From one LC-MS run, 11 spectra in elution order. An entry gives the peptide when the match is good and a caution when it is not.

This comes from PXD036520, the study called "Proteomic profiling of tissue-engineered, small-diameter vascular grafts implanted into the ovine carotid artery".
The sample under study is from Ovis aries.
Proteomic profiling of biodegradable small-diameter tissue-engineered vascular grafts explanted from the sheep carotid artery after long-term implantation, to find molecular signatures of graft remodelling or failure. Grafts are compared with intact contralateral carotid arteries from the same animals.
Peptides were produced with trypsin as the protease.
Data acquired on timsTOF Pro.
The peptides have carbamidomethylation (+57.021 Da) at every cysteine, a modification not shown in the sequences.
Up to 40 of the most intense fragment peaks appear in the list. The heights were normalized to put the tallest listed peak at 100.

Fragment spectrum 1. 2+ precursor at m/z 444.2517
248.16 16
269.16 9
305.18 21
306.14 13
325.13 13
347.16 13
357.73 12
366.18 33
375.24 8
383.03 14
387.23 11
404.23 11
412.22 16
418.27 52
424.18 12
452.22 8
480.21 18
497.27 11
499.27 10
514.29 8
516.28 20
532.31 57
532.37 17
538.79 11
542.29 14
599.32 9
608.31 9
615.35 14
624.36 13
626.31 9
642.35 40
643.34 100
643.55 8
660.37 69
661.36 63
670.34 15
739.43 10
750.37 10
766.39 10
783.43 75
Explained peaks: y2 +TK at 248.16 | y3 +G at 305.18 | y4 +L at 418.27 | y5 +N at 532.31 | y6 +Q at 660.37 | y7(2+) +I at 387.23 | y5-H2O at 514.29 | y6-H2O at 642.35 | y6-NH3 at 643.34 | b4-H2O at 452.22
Sequence: NIQNLGTK 0.99
Modifications: none
Monoisotopic mass: 886.4872 Da
Explained intensity: 43%
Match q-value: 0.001

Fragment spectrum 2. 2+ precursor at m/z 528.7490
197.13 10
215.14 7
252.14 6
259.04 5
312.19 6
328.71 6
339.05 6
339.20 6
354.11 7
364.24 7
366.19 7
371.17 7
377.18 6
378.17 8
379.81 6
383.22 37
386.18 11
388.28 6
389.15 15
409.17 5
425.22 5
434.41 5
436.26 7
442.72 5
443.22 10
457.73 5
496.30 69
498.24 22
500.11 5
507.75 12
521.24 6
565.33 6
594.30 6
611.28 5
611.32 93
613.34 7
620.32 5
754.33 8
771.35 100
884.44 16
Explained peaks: y3 +HAR at 383.22 | y4 +D at 498.24 | y3-NH3 at 366.19
Sequence: AKM[Oxidation]PDDHAR 0.90
Modifications: oxidation on M3
Monoisotopic mass: 1055.4818 Da
Explained intensity: 12%
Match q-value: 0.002

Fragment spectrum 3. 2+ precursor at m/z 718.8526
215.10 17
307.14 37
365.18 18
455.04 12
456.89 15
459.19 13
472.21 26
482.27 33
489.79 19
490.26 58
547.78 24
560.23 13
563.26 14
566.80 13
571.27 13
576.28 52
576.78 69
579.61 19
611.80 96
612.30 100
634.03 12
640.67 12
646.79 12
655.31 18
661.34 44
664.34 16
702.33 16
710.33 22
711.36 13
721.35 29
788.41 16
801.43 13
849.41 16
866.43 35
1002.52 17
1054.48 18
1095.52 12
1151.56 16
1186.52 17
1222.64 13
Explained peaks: y2 +CK at 307.14 | y4 +QQ at 563.26 | y6 +FR at 866.43 | y7(2+) +I at 490.26 | y8(2+) +D at 547.78 | y9 +G at 1151.56 | y9(2+) at 576.28 | y10(2+) +A at 611.80 | y11(2+) +V at 661.34 | b2 +DV at 215.10 | b6 at 571.27 | b9 +FRQ at 1002.52 | y5-NH3 at 702.33 | y6-NH3 at 849.41 | precursor-NH3(2+) at 710.33 | y9(2+) isotope at 576.78 | y10(2+) isotope at 612.30
Sequence: DVAGDIFRQQCK 0.99
Modifications: only the fixed ones
Monoisotopic mass: 1435.6878 Da
Explained intensity: 63%
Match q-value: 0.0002

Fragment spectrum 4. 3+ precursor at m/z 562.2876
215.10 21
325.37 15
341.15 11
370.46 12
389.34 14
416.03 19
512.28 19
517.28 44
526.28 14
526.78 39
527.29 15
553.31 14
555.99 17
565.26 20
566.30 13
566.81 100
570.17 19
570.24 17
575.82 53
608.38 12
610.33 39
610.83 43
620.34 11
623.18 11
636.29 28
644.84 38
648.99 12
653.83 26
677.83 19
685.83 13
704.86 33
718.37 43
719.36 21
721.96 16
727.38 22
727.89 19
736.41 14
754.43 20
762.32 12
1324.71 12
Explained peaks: b6 at 736.41 | b9(2+) +LDS at 526.28 | b10(2+) +V at 575.82 | b12 +SS at 1324.71 | b13(2+) +E at 727.38 | y2-NH3 at 215.10 | b9-H2O(2+) at 517.28 | b10-H2O(2+) at 566.81 | b11-H2O(2+) at 610.33 | b11-NH3(2+) at 610.83 | b12-H2O(2+) at 653.83 | b13-H2O(2+) at 718.37
Sequence: IRISHELDSVSSEVN 0.90
Modifications: none
Monoisotopic mass: 1683.8428 Da
Explained intensity: 46%
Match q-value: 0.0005

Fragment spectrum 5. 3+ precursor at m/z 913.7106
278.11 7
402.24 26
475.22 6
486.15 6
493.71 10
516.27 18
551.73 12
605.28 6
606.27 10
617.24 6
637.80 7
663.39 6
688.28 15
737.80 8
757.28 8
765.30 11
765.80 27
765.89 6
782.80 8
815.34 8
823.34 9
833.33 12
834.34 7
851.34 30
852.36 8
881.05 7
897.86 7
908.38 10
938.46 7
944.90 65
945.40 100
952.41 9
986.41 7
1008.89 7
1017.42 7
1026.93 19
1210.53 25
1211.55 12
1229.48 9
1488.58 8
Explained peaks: y4 at 402.24 | y5 +N at 516.27 | y8 +CM[Oxidation]Y at 986.41 | y8(2+) at 493.71 | y13(2+) at 765.30 | y16(2+) +PYV at 944.90 | b6 at 617.24 | b7 +A at 688.28 | b8 +Y at 851.34 | b11 +PYV at 1210.53 | y17-H2O(2+) at 1017.42 | b8-H2O at 833.33 | a8 at 823.34 | y16(2+) isotope at 945.40
Sequence: GIDSEDAYPYVGQDENCM[Oxidation]YNPTGK 0.90
Modifications: oxidation on M18
Monoisotopic mass: 2738.1112 Da
Explained intensity: 59%
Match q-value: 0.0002

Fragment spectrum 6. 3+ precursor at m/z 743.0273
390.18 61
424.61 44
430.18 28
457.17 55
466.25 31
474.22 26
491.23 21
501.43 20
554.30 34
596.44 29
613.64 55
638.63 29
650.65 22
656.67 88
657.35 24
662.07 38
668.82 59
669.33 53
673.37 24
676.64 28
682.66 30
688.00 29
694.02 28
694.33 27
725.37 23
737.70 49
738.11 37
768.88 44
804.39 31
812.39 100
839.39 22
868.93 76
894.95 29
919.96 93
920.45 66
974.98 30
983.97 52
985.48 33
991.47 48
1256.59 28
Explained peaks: y12(2+) at 668.82 | y14(2+) +SI at 768.88 | y15(2+) +S at 812.39 | y16(2+) +L at 868.93 | b3 +FNQ at 390.18 | b4 +T at 491.23 | y18-NH3(2+) at 974.98
Sequence: FNQTLSSIGENEGGIDRFSR 0.90
Modifications: none
Monoisotopic mass: 2226.0665 Da
Explained intensity: 24%
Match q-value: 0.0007

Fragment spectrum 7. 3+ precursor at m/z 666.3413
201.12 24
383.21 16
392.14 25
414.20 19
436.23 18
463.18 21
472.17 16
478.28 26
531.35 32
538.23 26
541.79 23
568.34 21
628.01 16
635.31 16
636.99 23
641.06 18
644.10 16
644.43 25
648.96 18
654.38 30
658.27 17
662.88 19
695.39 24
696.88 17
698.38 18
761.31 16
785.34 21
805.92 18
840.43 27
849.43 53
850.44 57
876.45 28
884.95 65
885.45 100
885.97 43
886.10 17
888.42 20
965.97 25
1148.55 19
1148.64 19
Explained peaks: y5 at 531.35 | y6 +L at 644.43 | y10(2+) at 568.34 | y15(2+) at 805.92 | y16(2+) +S at 849.43 | y17(2+) +A at 884.95 | y16-H2O(2+) at 840.43 | y17-NH3(2+) at 876.45 | a2 at 201.12 | y17(2+) isotope at 885.45
Sequence: DIASDTSGDYEKALLSLAK 0.90
Modifications: none
Monoisotopic mass: 1996.0001 Da
Explained intensity: 37%
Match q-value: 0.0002

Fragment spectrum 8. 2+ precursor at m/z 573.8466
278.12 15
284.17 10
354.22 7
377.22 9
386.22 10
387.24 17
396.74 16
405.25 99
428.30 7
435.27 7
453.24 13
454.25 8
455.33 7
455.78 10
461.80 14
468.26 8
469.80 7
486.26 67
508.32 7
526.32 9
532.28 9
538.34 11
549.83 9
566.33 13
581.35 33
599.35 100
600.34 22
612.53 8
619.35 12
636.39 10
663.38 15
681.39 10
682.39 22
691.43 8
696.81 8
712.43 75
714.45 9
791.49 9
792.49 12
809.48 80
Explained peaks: y2 +HK at 284.17 | y4 +TT at 486.26 | y5 +L at 599.35 | y6 +L at 712.43 | y7 +P at 809.48 | y7(2+) at 405.25 | b4 at 435.27 | y4-H2O at 468.26 | y5-H2O at 581.35 | y7-H2O at 791.49 | int. PLLTT at 526.32 | int. PLLTTH at 663.38
Sequence: [Gln->pyro-Glu]-QLLPLLTTHK 0.99
Modifications: cyclisation to pyroglutamate on the N-terminus
Monoisotopic mass: 1145.6808 Da
Explained intensity: 62%
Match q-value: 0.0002

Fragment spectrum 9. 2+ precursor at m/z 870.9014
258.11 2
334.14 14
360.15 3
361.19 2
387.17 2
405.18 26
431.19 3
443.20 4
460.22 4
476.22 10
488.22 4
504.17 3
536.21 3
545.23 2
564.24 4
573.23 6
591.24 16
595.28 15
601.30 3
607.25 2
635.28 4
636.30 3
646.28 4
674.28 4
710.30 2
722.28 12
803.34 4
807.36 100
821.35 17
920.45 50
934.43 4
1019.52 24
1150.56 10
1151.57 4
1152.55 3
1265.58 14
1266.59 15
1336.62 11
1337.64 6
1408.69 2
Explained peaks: y3 +DAR at 361.19 | y5 +SF at 595.28 | y6 +D at 710.30 | y7 +P at 807.36 | y8 +L at 920.45 | y9 +V at 1019.52 | y10 +M at 1150.56 | y11 +D at 1265.58 | y12 +A at 1336.62 | b3 +DAF at 334.14 | b4 +A at 405.18 | b5 +A at 476.22 | b6 +D at 591.24 | b7 +M at 722.28 | b8 +V at 821.35 | b9 +L at 934.43 | b4-H2O at 387.17 | b6-H2O at 573.23 | b8-H2O at 803.34 | int. AAD at 258.11 | y11 isotope at 1266.59
Sequence: DAFAADMVLPDSFDAR 0.99
Modifications: none
Monoisotopic mass: 1739.7825 Da
Explained intensity: 85%
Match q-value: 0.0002

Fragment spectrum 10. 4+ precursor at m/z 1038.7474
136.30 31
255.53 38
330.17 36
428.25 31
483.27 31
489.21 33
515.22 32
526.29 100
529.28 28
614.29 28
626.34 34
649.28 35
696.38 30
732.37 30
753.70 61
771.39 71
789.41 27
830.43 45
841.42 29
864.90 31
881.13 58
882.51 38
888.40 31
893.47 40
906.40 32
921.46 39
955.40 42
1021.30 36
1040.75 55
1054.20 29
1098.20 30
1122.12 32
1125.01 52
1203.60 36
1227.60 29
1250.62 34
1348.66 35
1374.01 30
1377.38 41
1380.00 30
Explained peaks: y7 at 830.43 | y10 +SWF at 1250.62 | b3 +DTL at 330.17 | b8 at 789.41 | y19-NH3(2+) at 1125.01 | b5-H2O at 526.29 | b8-H2O at 771.39
Sequence: DTLTISGTPEVTCVVVDVGQDDPEVQFSWFVDNVEVR 0.60; anything else 0.40

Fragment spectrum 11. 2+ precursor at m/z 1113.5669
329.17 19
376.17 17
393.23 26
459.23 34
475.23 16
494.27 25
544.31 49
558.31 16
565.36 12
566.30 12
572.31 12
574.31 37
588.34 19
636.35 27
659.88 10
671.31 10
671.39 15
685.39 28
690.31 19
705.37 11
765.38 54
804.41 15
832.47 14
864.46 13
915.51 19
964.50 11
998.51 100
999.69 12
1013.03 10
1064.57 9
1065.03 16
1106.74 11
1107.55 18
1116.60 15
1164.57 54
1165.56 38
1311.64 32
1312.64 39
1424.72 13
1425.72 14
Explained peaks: y3 +FAR at 393.23 | y4 +T at 494.27 | y6 +AA at 636.35 | y7 +E at 765.38 | y8 +V at 864.46 | y10 +NE at 1107.55 | y11 +G at 1164.57 | y12 +F at 1311.64 | y13 +L at 1424.72 | y18(2+) at 998.51 | b4 at 475.23 | b5 +V at 574.31 | b8 +DIL at 915.51 | b6-H2O at 671.31 | int. MPF at 376.17 | int. PFVD at 459.23 | y12 isotope at 1312.64 | y13 isotope at 1425.72
Sequence: VMPFVDILFGNEVEAATFAR 0.99
Modifications: none
Monoisotopic mass: 2225.1191 Da
Explained intensity: 60%
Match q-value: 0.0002